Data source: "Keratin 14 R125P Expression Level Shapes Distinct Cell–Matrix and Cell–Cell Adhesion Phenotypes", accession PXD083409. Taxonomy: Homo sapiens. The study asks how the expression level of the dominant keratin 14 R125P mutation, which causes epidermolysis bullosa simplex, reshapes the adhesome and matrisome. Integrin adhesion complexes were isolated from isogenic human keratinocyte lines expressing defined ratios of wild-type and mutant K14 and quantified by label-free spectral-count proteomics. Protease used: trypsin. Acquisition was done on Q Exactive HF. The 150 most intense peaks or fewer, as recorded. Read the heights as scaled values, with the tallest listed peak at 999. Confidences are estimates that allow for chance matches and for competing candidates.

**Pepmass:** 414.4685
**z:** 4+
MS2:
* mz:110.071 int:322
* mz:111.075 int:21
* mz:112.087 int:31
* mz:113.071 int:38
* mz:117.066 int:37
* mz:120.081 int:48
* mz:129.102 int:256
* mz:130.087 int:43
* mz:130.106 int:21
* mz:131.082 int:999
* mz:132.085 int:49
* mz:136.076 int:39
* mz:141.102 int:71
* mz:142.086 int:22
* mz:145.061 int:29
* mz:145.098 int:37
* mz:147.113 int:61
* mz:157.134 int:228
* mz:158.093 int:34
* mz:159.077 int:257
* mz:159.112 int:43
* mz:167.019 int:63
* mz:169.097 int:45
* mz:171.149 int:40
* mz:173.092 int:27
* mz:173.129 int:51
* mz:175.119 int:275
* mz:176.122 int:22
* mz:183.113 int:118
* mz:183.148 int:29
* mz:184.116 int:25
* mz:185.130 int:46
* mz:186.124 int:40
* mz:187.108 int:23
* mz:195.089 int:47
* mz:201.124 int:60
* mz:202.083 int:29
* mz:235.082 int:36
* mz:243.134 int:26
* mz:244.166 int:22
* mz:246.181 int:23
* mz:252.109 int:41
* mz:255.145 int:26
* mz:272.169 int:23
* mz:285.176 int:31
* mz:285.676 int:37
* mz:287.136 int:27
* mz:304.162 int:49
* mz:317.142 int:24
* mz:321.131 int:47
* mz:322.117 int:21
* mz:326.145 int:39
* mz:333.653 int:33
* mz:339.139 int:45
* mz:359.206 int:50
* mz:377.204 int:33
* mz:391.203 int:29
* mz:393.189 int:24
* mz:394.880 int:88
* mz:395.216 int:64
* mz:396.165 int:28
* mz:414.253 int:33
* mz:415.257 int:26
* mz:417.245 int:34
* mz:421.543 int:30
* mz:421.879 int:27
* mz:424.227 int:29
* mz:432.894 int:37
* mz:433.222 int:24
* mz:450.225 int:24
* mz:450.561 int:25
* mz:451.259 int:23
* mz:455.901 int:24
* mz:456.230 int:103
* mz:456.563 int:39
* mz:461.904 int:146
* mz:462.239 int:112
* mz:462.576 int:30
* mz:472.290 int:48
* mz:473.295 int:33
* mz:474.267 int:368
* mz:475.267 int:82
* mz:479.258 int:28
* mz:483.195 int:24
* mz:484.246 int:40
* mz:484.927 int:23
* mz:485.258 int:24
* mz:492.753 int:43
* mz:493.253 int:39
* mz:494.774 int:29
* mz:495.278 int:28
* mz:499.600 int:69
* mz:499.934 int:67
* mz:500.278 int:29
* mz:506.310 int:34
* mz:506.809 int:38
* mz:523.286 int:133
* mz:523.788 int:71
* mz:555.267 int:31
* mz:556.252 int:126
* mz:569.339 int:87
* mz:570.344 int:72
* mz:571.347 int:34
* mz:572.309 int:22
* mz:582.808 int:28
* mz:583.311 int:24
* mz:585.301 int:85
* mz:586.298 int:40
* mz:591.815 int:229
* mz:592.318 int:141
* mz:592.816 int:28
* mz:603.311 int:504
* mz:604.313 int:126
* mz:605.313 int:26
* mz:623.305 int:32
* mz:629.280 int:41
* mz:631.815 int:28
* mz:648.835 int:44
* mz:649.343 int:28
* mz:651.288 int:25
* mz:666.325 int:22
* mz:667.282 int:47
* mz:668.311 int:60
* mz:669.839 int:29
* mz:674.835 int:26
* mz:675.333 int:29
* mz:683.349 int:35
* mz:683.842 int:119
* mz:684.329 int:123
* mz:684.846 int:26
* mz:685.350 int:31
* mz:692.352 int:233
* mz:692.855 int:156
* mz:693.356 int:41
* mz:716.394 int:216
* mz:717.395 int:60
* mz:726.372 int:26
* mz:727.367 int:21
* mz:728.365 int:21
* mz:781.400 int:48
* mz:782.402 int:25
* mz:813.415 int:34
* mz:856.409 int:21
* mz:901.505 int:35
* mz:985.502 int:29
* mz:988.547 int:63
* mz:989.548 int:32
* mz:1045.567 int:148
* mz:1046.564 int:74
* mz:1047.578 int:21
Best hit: SAISNHGSK[Carbamidomethyl]IEGLER (90%)
Molecular formula: C68H115N23O25; Explained intensity: 67%; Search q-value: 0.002; Taxon: Homo sapiens; Order taken from the database: S1-A2
Peak labels:
y1+ 175.119
y2+ 304.162
y3+ 417.245
y4+ 474.267
y5+ 603.311
y6+ 716.394
y7+ 901.505
y7++ 451.259
y8+ 988.547
y8++ 494.774
y9+ 1045.567
y9++ 523.286
y10++ 591.815
y10+++ 394.880
y11++ 648.835
y11+++ 432.894
y12++ 692.352
y12+++ 461.904
y13+++ 499.600
b2+ 159.077
y1-NH3+ 158.093
y2-NH3+ 287.136
y5-H2O+ 585.301
y10-H2O++ 582.808
y12-H2O++ 683.349
y12-NH3++ 683.842
a2+ 131.082
a3+ 244.166
int. GS-CO 117.066
int. GS 145.061
int. AI-CO 157.134
int. IS-CO 173.129
int. IS-H2O 183.113
int. AI 185.130
int. HG 195.089
int. IS 201.124
int. SN 202.083
int. IE 243.134
int. NH 252.109
int. SNH-H2O 321.131
int. SNH 339.139
int. SNHG 396.165
immonium H 110.071
immonium R-NH3 112.087
immonium H M+1 111.075
a2+ M+1 132.085
y1+ M+1 176.122
int. IS-H2O M+1 184.116
y10+++ M+1 395.216
y12+++ M+1 462.239
y12+++ M+2 462.576
y4+ M+1 475.267
y8++ M+1 495.278
y13+++ M+1 499.934
y9++ M+1 523.788
y10-H2O++ M+1 583.311
y10++ M+1 592.318
y10++ M+2 592.816
y5+ M+1 604.313
y5+ M+2 605.313
y12++ M+1 692.855
y12++ M+2 693.356
y6+ M+1 717.395
y8+ M+1 989.548
y9+ M+1 1046.564